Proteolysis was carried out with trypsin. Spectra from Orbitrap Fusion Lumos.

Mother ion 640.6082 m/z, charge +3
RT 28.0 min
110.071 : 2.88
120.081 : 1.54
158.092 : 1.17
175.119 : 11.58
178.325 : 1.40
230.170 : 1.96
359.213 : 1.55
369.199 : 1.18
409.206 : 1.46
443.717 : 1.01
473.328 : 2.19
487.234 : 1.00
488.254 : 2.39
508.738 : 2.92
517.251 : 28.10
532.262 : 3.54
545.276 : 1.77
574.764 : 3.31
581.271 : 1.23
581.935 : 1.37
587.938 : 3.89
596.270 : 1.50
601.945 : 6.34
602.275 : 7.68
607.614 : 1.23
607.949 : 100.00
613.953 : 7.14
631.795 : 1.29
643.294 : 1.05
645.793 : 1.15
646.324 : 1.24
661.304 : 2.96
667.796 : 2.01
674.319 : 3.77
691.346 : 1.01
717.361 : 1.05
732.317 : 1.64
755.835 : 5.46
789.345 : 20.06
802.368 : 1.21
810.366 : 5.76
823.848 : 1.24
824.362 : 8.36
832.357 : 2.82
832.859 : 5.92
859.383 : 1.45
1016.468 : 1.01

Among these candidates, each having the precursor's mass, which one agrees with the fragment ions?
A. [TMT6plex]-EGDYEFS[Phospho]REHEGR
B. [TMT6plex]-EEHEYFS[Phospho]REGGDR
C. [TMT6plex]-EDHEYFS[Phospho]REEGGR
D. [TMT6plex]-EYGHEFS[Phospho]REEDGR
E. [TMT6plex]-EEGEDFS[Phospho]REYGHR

E

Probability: 99%
Peak identities: 110.071 (Imm-H); 120.081 (Imm-F); 158.092 (y1-NH3); 175.119 (y1); 230.170 (tag ion); 359.213 (b1); 369.199 (y3); 409.206 (y6²⁺); 443.717 (y7-H3PO4²⁺); 488.254 (b2); 517.251 (y8-H3PO4²⁺); 532.262 (y4); 545.276 (b3); 574.764 (y9-H3PO4²⁺); 581.271 (b8-H3PO4²⁺); 607.949 (parent-H3PO4³⁺); 643.294 (y5-H2O); 645.793 (b9-H3PO4²⁺); 646.324 (a4); 661.304 (y5); 667.796 (y11-H3PO4²⁺); 674.319 (b4); 732.317 (y12-H3PO4²⁺); 755.835 (b11-H3PO4²⁺); 789.345 (b5); 824.362 (b12-H3PO4²⁺)